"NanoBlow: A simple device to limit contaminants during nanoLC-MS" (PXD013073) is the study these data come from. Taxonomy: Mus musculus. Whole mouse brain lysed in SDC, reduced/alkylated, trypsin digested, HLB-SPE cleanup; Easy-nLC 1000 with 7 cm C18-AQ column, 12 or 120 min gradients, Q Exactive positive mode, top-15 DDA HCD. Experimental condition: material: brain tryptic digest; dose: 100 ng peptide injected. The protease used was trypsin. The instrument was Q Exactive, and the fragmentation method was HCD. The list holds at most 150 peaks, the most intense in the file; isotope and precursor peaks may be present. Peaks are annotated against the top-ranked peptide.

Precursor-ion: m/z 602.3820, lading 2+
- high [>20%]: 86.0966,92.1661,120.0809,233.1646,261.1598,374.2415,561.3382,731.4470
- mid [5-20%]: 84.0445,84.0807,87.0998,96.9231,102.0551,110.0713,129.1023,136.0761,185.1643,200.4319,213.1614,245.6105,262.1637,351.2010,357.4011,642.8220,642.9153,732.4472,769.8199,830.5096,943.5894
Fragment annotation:
86.0966,immonium L/I
261.1598,b2+
120.0809,immonium F
233.1646,a2+
731.4470,y7+
374.2415,b3+
561.3382,y5+
943.5894,y9+
830.5096,y8+
351.2010,y3+
732.4472,y7+ isotope
262.1637,b2+ isotope
87.0998,immonium L/I isotope
129.1023,y1-H2O+
84.0807,immonium K-NH3
Candidate: LFLVGLPLFGK, very strong, 99%
Theoretical neutral mass: 1202.7427 Da
Share of listed intensity explained: 70%
Backbone bonds with an ion: 5 of 10
Protein match: Mast/stem cell growth factor receptor Kit (Kit, P05532)
Neutral mass: 1202.749 Da